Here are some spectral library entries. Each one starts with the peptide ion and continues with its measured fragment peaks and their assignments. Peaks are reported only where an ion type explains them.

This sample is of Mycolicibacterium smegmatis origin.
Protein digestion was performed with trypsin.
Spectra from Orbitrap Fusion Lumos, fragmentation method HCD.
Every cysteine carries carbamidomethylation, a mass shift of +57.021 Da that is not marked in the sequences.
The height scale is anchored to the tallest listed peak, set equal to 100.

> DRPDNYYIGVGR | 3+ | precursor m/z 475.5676
136.075	100 <immonium Y>
175.118	21 <y1>
215.113	7 <y2-NH3>
232.139	6 <y2>
255.107	7 <b2-NH3>
331.208	7 <y3>
388.229	93 <y4>
484.212	11 <b4>
501.312	74 <y5>
598.255	51 <b5>
664.374	25 <y6>
733.324	21 <a6>
761.317	59 <b6>
896.386	6 <a7>
907.355	4 <b7-NH3>
924.380	27 <b7>
Probability correct: 99%